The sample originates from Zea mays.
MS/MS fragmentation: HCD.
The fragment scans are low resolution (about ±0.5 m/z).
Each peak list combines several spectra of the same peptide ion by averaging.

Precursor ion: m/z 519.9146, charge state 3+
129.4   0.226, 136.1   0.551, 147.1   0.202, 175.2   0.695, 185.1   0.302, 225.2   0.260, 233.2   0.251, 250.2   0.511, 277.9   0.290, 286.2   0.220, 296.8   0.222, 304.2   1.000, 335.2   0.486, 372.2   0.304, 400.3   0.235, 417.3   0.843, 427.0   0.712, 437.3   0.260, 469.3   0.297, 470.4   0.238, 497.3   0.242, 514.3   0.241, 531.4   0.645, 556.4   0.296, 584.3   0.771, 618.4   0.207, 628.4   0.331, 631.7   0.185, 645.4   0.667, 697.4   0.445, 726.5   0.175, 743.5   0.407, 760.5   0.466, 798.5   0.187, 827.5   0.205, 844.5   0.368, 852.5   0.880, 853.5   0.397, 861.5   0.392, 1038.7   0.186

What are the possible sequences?
DPSHFITDNNIER
Conf.: 0.99

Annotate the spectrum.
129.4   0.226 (?), 136.1   0.551 (?), 147.1   0.202 (?), 175.2   0.695 (y(1)), 185.1   0.302 (a(2)), 225.2   0.260 (?), 233.2   0.251 (?), 250.2   0.511 (?), 277.9   0.290 (?), 286.2   0.220 (y(2)-18), 296.8   0.222 (?), 304.2   1.000 (y(2)), 335.2   0.486 (?), 372.2   0.304 (?), 400.3   0.235 (?), 417.3   0.843 (y(3)), 427.0   0.712 (?), 437.3   0.260 (b(4)), 469.3   0.297 (?), 470.4   0.238 (?), 497.3   0.242 (?), 514.3   0.241 (?), 531.4   0.645 (y(4)), 556.4   0.296 (a(5)), 584.3   0.771 (b(5)), 618.4   0.207 (?), 628.4   0.331 (?), 631.7   0.185 (?), 645.4   0.667 (y(5)), 697.4   0.445 (b(6)), 726.5   0.175 (?), 743.5   0.407 (?), 760.5   0.466 (y(6)), 798.5   0.187 (b(7)), 827.5   0.205 (?), 844.5   0.368 (?), 852.5   0.880 (?), 853.5   0.397 (?), 861.5   0.392 (y(7)), 1038.7   0.186 (?)

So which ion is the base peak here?
m/z 304.2 is assigned as y(2), that is, the last 2 residues (ER), charge 1+.

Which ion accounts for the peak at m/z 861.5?
The peak at m/z 861.5 is the ion y(7), which here means the last 7 residues (TDNNIER), charge 1+.

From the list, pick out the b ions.
b4, b5, b6 and b7.

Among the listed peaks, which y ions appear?
y1, y2, y3, y4, y5, y6 and y7.